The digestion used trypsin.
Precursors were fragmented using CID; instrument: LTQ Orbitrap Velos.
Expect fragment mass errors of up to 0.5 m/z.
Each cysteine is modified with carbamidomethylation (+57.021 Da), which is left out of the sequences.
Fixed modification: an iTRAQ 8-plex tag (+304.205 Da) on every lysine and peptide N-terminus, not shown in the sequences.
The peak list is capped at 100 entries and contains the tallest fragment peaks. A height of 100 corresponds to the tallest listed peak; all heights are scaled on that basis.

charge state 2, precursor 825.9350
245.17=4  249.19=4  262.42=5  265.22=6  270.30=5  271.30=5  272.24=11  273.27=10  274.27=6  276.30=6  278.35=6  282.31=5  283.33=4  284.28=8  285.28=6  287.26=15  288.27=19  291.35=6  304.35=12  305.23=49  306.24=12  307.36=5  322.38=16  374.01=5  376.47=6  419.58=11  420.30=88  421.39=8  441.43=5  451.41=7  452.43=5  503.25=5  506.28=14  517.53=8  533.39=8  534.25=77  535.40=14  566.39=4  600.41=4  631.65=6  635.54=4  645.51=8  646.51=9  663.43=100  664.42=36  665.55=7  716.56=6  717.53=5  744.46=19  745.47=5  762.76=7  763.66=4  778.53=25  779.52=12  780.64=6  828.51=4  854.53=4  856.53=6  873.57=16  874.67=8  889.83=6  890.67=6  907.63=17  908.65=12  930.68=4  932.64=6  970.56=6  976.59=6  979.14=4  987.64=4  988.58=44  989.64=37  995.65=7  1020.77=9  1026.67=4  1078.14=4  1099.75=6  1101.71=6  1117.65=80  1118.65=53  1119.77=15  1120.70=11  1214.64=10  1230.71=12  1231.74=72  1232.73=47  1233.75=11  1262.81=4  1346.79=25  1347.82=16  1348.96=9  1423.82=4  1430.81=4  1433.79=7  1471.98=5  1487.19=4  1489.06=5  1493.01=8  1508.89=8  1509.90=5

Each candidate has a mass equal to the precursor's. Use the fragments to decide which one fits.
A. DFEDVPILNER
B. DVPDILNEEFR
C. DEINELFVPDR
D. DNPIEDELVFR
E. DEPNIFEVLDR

Choice D, DNPIEDELVFR. Matched b and y fragment ions: 7 for A, 5 for B, 4 for C, 14 for D and 8 for E.

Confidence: 99%
Fragment ions: 322.38 [y2 +FR], 421.39 [y3 +V], 663.43 [y5 +EL], 778.53 [y6 +D], 907.63 [y7 +E], 1020.77 [y8 +I], 1117.65 [y9 +P], 1231.74 [y10 +N], 420.30 [b1 +D], 744.46 [b4 +NPI], 873.57 [b5 +E], 988.58 [b6 +D], 1230.71 [b8 +EL], 304.35 [y2-18], 305.23 [y2-17], 645.51 [y5-18], 646.51 [y5-17], 1214.64 [y10-17], 856.53 [b5-17], 970.56 [b6-18], 506.28 [a2], 716.56 [a4], 534.25 [b2 or y4], 664.42 [y5 isotope], 745.47 [b4 isotope], 779.52 [y6 isotope], 874.67 [b5 isotope], 908.65 [y7 isotope], 1118.65 [y9 isotope], 1232.73 [y10 isotope]